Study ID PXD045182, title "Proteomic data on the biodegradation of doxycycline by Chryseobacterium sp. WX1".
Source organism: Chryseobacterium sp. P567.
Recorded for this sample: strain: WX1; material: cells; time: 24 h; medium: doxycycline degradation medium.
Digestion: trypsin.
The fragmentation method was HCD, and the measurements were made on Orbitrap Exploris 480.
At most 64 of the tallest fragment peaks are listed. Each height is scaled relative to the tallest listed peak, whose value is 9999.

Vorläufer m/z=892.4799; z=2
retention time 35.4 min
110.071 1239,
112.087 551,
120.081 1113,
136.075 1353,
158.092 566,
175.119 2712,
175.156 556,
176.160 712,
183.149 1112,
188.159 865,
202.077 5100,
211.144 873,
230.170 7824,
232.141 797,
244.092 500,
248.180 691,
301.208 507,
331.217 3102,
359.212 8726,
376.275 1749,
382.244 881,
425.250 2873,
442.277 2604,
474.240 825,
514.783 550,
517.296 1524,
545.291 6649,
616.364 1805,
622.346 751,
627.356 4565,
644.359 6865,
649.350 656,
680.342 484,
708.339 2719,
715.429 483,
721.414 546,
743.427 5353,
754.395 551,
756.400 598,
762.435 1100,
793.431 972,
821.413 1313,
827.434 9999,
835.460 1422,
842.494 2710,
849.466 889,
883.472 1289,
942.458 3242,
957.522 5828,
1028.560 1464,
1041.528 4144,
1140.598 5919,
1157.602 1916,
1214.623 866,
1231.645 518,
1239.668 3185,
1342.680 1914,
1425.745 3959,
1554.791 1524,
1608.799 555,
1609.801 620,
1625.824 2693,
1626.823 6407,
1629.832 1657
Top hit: [TMT6plex]-EWVVVDAEGQPLGR [near certain, 99%]
Modified residues: a TMT 6/10/11-plex tag on the N-terminus
Chemical formula: C77[13C]4H127N20[15N]O24
Monoisotopic mass: 1782.9467 Da
Precursor error: -0.8 ppm
Bond coverage: 12 of 13
Fragment ions: 827.434 y8; 359.212 b1; 230.170 tag ion; 644.359 b3; 545.291 b2; 1140.598 y11; 957.522 b6; 743.427 b4; 627.356 y6; 1041.528 y10; 1425.745 y13; 942.458 y9; 1239.668 y12; 331.217 a1; 425.250 y4-NH3; 175.119 y1; 842.494 b5; 442.277 y4; 1157.602 b8; 1342.680 b10; 616.364 a3; 517.296 a2; 1028.560 b7; 883.472 precursor-H2O++; 183.149 internal-PL-CO; 211.144 internal-PL; 1214.623 b9; 232.141 y2; 756.400 y7; 158.092 y1-NH3; 112.087 imm(R-NH3); 715.429 a4